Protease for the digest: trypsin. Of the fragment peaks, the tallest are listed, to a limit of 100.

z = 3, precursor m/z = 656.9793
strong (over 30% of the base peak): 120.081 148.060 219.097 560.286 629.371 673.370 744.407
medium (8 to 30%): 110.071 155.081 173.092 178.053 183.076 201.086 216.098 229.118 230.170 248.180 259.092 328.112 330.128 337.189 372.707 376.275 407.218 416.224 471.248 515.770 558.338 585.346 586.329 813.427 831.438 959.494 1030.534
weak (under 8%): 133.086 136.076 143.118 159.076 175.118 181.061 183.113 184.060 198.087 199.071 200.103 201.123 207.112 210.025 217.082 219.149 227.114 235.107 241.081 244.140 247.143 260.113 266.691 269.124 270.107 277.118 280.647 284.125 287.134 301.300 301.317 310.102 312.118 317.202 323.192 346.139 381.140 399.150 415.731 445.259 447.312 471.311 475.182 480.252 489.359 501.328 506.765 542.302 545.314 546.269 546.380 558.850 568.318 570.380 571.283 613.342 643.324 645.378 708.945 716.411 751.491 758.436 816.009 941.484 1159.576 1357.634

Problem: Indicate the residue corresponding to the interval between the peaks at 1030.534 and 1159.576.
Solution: Spacing 129.042 -> glutamate (E), residue mass 129.043.

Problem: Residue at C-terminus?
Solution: Residue: glutamate (E).

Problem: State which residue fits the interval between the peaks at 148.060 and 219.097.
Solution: The gap equals 71.037 and corresponds to alanine (A), which has a residue mass of 71.037.

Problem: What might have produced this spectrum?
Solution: (+229.16)-SQDLASQAEESFVEAE
Confidence: 0.99
Other possibilities: none close

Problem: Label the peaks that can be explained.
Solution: y1 (148.060) | y2 (219.097) | b1 (317.202) | b2 (445.259) | b3 (560.286) | b4 (673.370) | b5 (744.407) | b6 (831.438) | b7 (959.494) | b8 (1030.534) | b9 (1159.576) | y2-H2O (201.086) | y3-H2O (330.128) | b6-H2O (813.427) | b7-H2O (941.484) | b11-H2O (1357.634) | a4 (645.378) | a5 (716.411) | internal AS (159.076) | internal SQ-H2O (198.087) | internal ES-H2O (199.071) | internal QA (200.103) | internal DL-CO (201.123) | internal SF-CO (207.112) | internal SQ (216.098) | internal ES (217.082) | internal FV-CO (219.149) | internal DL (229.118) | internal SF (235.107) | internal EE-H2O (241.081) | internal FV (247.143) | internal EE (259.092) | internal ASQ-H2O (269.124) | internal ASQ (287.134) | imm(F) (120.081) | intact tag (230.170)